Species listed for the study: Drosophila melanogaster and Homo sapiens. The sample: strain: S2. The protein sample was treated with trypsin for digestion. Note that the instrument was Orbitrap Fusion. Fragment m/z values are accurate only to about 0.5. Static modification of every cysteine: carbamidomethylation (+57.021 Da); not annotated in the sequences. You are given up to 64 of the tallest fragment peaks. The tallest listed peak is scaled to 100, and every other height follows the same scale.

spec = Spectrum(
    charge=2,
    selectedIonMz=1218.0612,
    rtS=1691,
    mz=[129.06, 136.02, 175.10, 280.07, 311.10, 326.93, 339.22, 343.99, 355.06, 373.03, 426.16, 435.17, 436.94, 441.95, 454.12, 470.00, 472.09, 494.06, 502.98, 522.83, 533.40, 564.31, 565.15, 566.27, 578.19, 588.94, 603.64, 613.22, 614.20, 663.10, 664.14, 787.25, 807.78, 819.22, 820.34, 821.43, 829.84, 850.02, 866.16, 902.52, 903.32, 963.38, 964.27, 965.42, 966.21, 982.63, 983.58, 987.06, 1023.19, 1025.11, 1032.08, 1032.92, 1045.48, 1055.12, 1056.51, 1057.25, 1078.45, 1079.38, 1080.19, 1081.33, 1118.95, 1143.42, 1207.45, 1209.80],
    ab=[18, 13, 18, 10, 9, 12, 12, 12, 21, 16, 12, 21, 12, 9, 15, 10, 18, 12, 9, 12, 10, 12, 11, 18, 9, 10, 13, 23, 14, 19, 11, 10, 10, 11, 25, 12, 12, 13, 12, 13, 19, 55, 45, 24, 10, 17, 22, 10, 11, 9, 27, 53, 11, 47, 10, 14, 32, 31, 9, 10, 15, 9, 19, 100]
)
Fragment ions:
- y1 +R, 175.10
- y3 +FL, 435.17
- y4 +E, 564.31
- y9, 963.38
- y10 +D, 1078.45
- y16 2+, 902.52
- y17 2+ +C, 982.63
- y18 2+ +V, 1032.08
- b4, 373.03
- b5 +V, 472.09
- b4-H2O, 355.06
- b5-H2O, 454.12
- precursor-NH3 2+, 1209.80
- imm(Y), 136.02
Likeliest peptide: EAGDVCFADTYKDGSGVVEFLR
Conf.: 99%
Chemical formula: C106H159N27O37S
Monoisotopic mass: 2434.1111 Da
Precursor error: -1.3 ppm
Share of listed intensity explained: 33%
Bond coverage: 8 of 21
From protein: LD40489p (SF2, Q9V3W7)
Organism: Drosophila melanogaster
Measured neutral mass: 2434.108 Da